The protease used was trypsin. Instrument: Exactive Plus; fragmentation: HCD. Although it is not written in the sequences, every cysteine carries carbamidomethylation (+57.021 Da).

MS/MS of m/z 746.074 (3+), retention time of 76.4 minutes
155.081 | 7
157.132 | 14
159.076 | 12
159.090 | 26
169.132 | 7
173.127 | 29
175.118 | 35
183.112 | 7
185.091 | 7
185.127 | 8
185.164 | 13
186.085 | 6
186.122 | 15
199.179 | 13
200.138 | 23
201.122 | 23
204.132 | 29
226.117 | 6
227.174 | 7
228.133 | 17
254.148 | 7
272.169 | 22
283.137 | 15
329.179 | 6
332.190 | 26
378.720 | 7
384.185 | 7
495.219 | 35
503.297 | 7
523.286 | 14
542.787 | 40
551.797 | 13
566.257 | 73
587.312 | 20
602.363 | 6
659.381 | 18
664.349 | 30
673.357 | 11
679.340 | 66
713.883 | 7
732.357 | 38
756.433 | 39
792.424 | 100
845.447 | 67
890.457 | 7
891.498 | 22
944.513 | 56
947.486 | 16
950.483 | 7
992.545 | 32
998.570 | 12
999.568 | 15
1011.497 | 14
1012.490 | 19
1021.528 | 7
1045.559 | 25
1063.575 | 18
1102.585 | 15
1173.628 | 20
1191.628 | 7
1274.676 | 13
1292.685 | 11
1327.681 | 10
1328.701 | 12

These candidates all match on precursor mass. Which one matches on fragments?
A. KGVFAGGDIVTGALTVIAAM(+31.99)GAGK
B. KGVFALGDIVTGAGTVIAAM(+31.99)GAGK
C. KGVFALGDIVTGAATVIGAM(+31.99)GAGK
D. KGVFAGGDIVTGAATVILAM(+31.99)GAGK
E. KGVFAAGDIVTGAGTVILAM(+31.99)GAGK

Final answer: D, KGVFAGGDIVTGAATVILAM(+31.99)GAGK. Ion types: b and y; matched: 19 for A, 8 for B, 7 for C, 23 for D and 12 for E.

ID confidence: strong
Assigned peaks:
| m/z | ion |
|---|---|
| 157.132 | internal LA-CO |
| 159.076 | internal TG |
| 173.127 | internal VT-CO |
| 183.112 | internal VT-H2O |
| 185.127 | internal LA |
| 186.085 | internal AGG |
| 186.122 | b2+ |
| 199.179 | internal IL-CO |
| 201.122 | internal VT |
| 204.132 | y2+ |
| 227.174 | internal IL |
| 329.179 | internal VTGA |
| 332.190 | y4+ |
| 495.219 | y5+ |
| 503.297 | b5+ |
| 523.286 | b11++ |
| 542.787 | b12-H2O++ |
| 551.797 | b12++ |
| 566.257 | y6+ |
| 587.312 | b13++ |
| 664.349 | b15-H2O++ |
| 673.357 | b15++ |
| 679.340 | y7+ |
| 713.883 | b16-H2O++ |
| 732.357 | b8+ |
| 792.424 | y8+ |
| 845.447 | b9+ |
| 891.498 | y9+ |
| 944.513 | b10+ |
| 992.545 | y10+ |
| 1045.559 | b11+ |
| 1063.575 | y11+ |
| 1102.585 | b12+ |
| 1173.628 | b13+ |
| 1191.628 | y13+ |
| 1274.676 | y14-H2O+ |
| 1292.685 | y14+ |
| 1327.681 | b15-H2O+ |